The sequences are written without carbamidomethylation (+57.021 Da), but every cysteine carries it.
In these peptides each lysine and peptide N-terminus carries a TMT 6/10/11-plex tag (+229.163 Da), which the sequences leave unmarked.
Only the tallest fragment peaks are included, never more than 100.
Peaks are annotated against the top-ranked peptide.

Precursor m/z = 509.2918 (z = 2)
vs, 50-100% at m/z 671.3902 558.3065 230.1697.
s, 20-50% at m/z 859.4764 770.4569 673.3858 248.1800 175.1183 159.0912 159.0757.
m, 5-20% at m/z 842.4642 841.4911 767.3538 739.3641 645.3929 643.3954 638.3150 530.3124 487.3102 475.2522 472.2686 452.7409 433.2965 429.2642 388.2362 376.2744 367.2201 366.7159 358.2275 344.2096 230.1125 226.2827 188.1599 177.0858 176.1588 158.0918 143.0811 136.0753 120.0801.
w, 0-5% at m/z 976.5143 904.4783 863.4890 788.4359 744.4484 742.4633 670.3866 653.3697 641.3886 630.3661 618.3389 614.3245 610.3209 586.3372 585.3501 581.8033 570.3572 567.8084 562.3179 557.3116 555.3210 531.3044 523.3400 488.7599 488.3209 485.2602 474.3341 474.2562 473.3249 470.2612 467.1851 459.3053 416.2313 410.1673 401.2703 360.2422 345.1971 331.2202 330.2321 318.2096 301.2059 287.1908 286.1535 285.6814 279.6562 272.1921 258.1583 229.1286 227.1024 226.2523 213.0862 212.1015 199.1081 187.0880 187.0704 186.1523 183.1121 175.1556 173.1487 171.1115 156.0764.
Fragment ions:
177.0858,y2 +AS
358.2275,b1 +Q
429.2642,b2 +A
558.3065,b3 +E
671.3902,b4 +L
770.4569,b5 +V
841.4911,b6 +A
159.0757,y2-H2O
230.1125,y3-H2O
330.2321,a1
401.2703,a2
530.3124,a3
643.3954,a4
742.4633,a5
230.1697,tag ion
Best match: QAELVAAS
Reliability: 0.90
Modifications: only the fixed ones; Molecular formula: C41[13C]4H77N10[15N]O15; Precursor error: -1.4 ppm; Explained intensity: 40%; Protein match: Charged multivesicular body protein 6 (CHMP6, Q96FZ7); Position in protein: 194-201; Organism: Homo sapiens; Precursor neutral mass: 1016.569 Da; Residues the ladder does not order: A7-S8

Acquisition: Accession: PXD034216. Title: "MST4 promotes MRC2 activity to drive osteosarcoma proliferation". The sample derives from Homo sapiens. Experimental condition: strain: SaOS-2; material: osteosarcoma cells; tmt mix: MST4 overexpression and empty vector control, three replicates each. For digestion, trypsin was used. MS instrument: Orbitrap Fusion | fragmentation: HCD.